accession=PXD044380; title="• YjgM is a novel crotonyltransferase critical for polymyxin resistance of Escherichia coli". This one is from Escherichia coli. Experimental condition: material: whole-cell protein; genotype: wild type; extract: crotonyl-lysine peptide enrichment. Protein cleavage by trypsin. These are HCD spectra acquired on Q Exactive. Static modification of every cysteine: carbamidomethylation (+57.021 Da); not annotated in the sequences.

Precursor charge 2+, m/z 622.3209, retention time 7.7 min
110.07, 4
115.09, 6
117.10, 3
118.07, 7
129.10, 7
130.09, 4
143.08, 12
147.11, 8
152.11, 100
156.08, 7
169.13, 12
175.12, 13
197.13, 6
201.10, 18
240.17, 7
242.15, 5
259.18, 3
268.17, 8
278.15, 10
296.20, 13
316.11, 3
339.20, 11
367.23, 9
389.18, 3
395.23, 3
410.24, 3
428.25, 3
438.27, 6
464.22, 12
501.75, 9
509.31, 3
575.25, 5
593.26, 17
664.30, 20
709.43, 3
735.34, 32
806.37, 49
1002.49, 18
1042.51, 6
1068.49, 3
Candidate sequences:
  AAVK[+68.0262]AAAEGEMK	firm
Molecular formula: C53H90N14O18S | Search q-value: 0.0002 | Order not shown by the fragments: G9-E10
Peak labels:
- y(8), 806.37
- y(7), 735.34
- y(6), 664.30
- y(9), 1002.49
- y(5), 593.26
- internal VK[+68.0262], 296.20
- y(4), 464.22
- b(2), 143.08
- internal K[+68.0262]AA, 339.20
- y(2), 278.15
- y(9)^2, 501.75
- internal AVK[+68.0262], 367.23
- y(1), 147.11
- internal K[+68.0262]A, 268.17
- internal K[+68.0262]A-CO, 240.17
- y(1)-H2O, 129.10
- b(4), 438.27
- a(2), 115.09
- b(3), 242.15
- y(5)-H2O, 575.25
- y(1)-NH3, 130.09
- internal K[+68.0262]AAA, 410.24
- b(5), 509.31
- internal EGE, 316.11
- y(3)-H2O, 389.18